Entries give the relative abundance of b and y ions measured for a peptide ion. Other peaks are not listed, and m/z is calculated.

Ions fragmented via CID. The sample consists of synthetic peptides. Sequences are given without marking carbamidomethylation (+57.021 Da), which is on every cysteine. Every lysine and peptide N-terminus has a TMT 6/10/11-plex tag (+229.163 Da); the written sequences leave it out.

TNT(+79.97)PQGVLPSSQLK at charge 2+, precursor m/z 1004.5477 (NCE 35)
331.218	2% b1
376.276	8% y1
445.261	3% b2
489.360	5% y2
617.418	2% y3
626.275	4% b3
691.914	1% y11²⁺
704.450	3% y4
791.482	3% y5
839.442	2% y13²⁺
851.386	6% b5
888.535	42% y6
908.408	3% b6
1007.476	2% b7
1100.688	4% y8
1120.560	12% b8
1157.709	11% y9
1382.820	100% y11
1632.820	3% b13

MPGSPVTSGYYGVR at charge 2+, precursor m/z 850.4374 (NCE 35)
361.211	36% b1
458.263	2% b2
494.272	1% y4
515.285	3% b3
549.783	2% y10²⁺
602.317	10% b4
670.336	8% y13²⁺
714.357	3% y6
798.438	5% b6
801.389	5% y7
899.486	2% b7
902.437	10% y8
986.518	2% b8
1001.505	2% y9
1043.539	2% b9
1098.558	20% y10
1185.590	4% y11
1206.603	4% b10
1242.611	4% y12
1339.664	100% y13
1369.666	2% b11
1426.687	1% b12
1525.756	3% b13

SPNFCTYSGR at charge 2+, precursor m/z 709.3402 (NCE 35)
317.202	33% b1
319.172	3% y3
372.161	2% y6²⁺
414.255	5% b2
482.236	8% y4
528.298	12% b3
551.243	6% y9²⁺
583.283	9% y5
675.366	15% b4
743.314	11% y6
835.397	13% b5
890.383	11% y7
936.445	16% b6
1004.425	5% y8
1099.508	13% b7
1101.478	100% y9
1186.540	6% b8
1243.562	10% b9

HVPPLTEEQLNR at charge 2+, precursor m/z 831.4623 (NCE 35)
367.229	27% b1
466.298	42% b2
530.305	7% y4
598.817	5% y10²⁺
630.843	1% b9²⁺
659.347	5% y5
744.406	1% b11²⁺
773.487	1% b5
788.390	3% y6
874.535	2% b6
889.437	2% y7
1002.521	2% y8
1003.577	2% b7
1099.574	4% y9
1132.620	3% b8
1196.627	100% y10
1295.695	13% y11
1487.806	2% b11

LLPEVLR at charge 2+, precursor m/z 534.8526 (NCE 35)
175.119	29% y1
288.203	3% y2
343.254	49% b1
387.271	73% y3
456.338	68% b2
516.314	2% y4
553.391	1% b3
613.367	59% y5
682.434	100% b4
726.451	43% y6
781.502	67% b5
894.586	48% b6